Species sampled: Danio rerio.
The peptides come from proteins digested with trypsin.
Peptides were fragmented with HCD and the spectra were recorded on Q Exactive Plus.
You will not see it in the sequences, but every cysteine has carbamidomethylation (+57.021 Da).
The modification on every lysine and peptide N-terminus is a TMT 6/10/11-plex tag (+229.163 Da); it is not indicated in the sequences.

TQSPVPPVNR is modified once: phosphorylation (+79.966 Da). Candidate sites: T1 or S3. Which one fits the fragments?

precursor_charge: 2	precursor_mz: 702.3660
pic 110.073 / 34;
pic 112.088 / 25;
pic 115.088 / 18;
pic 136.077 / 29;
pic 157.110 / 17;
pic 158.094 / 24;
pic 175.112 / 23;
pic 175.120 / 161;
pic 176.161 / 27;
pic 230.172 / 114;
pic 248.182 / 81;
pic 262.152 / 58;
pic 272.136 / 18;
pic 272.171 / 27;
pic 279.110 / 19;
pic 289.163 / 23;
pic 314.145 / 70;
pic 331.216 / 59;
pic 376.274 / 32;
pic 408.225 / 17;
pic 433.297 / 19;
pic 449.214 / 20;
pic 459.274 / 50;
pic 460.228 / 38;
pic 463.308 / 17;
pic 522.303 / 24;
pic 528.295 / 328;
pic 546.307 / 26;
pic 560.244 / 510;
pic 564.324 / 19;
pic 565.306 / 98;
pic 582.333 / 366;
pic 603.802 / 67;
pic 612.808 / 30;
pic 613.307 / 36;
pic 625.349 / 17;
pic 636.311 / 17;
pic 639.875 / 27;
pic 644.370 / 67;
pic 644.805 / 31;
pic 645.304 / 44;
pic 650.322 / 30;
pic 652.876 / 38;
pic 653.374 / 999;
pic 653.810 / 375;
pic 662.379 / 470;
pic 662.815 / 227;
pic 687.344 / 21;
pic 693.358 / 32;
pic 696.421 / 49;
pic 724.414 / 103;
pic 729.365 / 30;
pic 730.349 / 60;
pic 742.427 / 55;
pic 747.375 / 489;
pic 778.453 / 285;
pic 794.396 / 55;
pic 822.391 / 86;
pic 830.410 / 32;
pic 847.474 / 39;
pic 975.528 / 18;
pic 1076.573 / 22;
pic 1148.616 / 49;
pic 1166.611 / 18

Localization to S3 is in line with b1 at 331.216 and b2 at 459.274; localization to T1 is not. S3 carries the modification: TQS[Phospho]PVPPVNR.

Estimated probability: 0.99
Peak annotations: precursor-H3PO4++ 653.374, y5 582.333, b3-H3PO4 528.295, y7 778.453, y1 175.120, tag ion 230.172, b5-H3PO4 724.414, y5-NH3 565.306, b5 822.391, b1 331.216, a5 794.396, b2 459.274, y8-H3PO4 847.474, precursor-H2O++ 693.358, y1-NH3 158.094, y2 289.163, y2-NH3 272.136, y9-H3PO4 975.528, int(PPVN) 408.225, b4-H3PO4 625.349, y1-H2O 157.110